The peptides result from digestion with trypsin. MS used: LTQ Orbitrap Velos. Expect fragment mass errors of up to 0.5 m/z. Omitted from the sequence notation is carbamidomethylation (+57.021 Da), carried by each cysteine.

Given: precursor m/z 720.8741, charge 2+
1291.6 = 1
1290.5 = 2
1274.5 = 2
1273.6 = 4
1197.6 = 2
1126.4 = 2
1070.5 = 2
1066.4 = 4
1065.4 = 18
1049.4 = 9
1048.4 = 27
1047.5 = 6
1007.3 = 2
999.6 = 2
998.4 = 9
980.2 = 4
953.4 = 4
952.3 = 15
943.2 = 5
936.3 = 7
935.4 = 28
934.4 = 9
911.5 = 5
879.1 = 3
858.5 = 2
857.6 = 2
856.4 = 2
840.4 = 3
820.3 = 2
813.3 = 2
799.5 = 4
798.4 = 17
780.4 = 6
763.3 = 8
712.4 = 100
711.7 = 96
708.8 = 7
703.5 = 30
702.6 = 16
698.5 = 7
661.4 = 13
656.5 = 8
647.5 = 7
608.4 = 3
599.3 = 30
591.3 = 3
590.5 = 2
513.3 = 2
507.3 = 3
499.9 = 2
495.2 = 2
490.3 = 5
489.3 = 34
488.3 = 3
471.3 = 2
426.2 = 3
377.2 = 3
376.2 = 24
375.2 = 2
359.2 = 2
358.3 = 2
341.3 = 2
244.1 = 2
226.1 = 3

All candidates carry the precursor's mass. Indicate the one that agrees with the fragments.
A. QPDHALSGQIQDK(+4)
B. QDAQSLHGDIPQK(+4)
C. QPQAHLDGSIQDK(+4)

Option B. Matched b and y ion counts: 9 for A, 16 for B and 8 for C.

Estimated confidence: 99%
Peaks accounted for: 226.1 [b2-H2O+] | 244.1 [b2+] | 358.3 [y3-H2O+] | 376.2 [y3+] | 377.2 [y3+ isotope] | 426.2 [b4-NH3+] | 471.3 [y4-H2O+] | 489.3 [y4+] | 490.3 [y4+ isotope] | 499.9 [y9++] | 599.3 [y11++] | 661.4 [y6+] | 711.7 [precursor-H2O++] | 763.3 [b7-NH3+] | 780.4 [b7+] | 798.4 [y7+] | 799.5 [y7+ isotope] | 820.3 [b8-NH3+] | 911.5 [y8+] | 934.4 [b9-H2O+] | 935.4 [b9-NH3+] | 936.3 [b9-NH3+ isotope] | 952.3 [b9+] | 953.4 [b9+ isotope] | 998.4 [y9+] | 999.6 [y9+ isotope] | 1047.5 [b10-H2O+] | 1048.4 [b10-NH3+] | 1049.4 [b10-NH3+ isotope] | 1065.4 [b10+] | 1066.4 [b10+ isotope] | 1273.6 [b12-NH3+] | 1274.5 [b12-NH3+ isotope] | 1290.5 [b12+] | 1291.6 [b12+ isotope]